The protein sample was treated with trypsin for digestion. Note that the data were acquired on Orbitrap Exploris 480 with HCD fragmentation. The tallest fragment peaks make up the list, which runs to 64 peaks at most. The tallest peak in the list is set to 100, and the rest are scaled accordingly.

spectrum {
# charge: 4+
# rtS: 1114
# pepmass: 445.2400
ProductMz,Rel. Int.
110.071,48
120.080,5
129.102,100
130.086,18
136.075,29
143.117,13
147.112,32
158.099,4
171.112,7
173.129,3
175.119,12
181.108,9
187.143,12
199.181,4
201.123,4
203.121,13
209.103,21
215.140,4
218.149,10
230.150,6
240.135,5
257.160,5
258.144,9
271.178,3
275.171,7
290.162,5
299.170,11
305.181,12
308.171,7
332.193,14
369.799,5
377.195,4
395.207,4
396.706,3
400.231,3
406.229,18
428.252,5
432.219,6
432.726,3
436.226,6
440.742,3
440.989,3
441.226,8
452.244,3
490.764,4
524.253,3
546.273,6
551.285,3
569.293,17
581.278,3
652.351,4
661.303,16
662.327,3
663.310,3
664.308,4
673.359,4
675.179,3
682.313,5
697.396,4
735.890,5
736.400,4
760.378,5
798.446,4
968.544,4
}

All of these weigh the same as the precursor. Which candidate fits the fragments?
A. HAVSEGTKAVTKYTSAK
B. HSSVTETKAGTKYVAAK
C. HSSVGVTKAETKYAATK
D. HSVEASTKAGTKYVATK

A (HAVSEGTKAVTKYTSAK).

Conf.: very strong
Peak identities:
H immonium 110.071
y1-H2O 129.102
y1-NH3 130.086
Y immonium 136.075
internal-AV-CO 143.117
y1 147.112
internal-AV 171.112
a2 181.108
y2-NH3 201.123
b2 209.103
y2 218.149
internal-TK 230.150
internal-AVS-H2O 240.135
internal-AVS 258.144
b3-H2O 290.162
y3 305.181
b3 308.171
b4-H2O 377.195
b4 395.207
b8-H2O++ 396.706
y4 406.229
b9-H2O++ 432.219
prec-H2O++++ 440.742
prec-NH3++++ 440.989
b9++ 441.226
b10++ 490.764
b5 524.253
y5-H2O 551.285
y5 569.293
b6 581.278
b7-H2O 664.308
b7 682.313
y6 697.396
y14++ 735.890
y7 798.446
y9 968.544